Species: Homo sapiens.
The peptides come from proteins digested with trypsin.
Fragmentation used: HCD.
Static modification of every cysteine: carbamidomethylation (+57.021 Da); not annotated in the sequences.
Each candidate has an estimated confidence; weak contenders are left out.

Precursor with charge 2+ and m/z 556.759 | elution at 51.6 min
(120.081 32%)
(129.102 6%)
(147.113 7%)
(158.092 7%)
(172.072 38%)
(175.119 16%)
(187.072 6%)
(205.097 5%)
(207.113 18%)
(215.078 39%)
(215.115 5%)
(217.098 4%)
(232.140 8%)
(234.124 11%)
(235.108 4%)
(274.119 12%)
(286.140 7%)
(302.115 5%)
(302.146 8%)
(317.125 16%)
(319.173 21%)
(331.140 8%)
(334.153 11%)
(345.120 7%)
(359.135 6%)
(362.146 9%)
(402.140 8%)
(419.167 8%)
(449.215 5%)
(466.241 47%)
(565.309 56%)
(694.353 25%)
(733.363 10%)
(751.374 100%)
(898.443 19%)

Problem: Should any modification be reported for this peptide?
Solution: Yes, list carbamylation on the N-terminus.

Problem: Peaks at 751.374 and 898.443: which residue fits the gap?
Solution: The spacing comes out at 147.069. That corresponds to phenylalanine (F), residue mass 147.068.

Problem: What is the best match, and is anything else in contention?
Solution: {"[Carbamyl]-GNFGEVFSGR": "secure"}

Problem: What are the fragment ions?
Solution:
- 120.08: immonium F
- 158.09: y1-NH3
- 175.12: y1
- 187.07: int GE
- 205.10: int FG
- 207.11: int FS-CO
- 215.08: b2
- 215.12: y2-NH3
- 217.10: int FS-H2O
- 232.14: y2
- 235.11: int FS
- 286.14: int GEV
- 302.15: y3-NH3
- 319.17: y3
- 334.15: a3
- 345.12: b3-NH3
- 362.15: b3
- 402.14: b4-NH3
- 419.17: b4
- 449.22: y4-NH3
- 466.24: y4
- 565.31: y5
- 694.35: y6
- 733.36: y7-H2O
- 751.37: y7
- 898.44: y8